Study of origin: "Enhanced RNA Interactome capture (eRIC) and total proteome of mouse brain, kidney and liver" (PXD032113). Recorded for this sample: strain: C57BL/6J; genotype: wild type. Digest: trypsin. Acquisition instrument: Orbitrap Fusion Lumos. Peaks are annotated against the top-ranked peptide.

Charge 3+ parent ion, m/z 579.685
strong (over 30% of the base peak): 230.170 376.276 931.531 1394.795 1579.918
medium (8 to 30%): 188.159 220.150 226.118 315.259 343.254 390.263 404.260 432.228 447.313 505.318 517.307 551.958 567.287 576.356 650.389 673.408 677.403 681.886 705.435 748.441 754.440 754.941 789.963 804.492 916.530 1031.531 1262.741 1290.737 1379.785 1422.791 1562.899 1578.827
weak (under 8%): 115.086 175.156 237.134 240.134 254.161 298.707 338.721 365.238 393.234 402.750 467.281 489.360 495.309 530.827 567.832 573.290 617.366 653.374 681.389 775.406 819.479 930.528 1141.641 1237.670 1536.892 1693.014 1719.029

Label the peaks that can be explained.
376.276 y1, 447.313 y2, 576.356 y3, 677.403 y4, 748.441 y5, 819.479 y6, 916.530 y7, 1141.641 y9, 1394.795 y11, 343.254 b1, 298.707 b3++, 495.309 b7++, 530.827 b8++, 1290.737 b10, 681.389 b11++, 338.721 b4-NH3++, 804.492 b5-NH3, 402.750 b5-NH3++, 315.259 a1, 1262.741 a10, 240.134 int. PAA, 230.170 cleaved tag

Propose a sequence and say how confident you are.
(tmt)-IPRPQPAATEAK(tmt), probability 0.99

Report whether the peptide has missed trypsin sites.
Missed sites: 0.

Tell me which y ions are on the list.
y1, y2, y3, y4, y5, y6, y7, y9 and y11.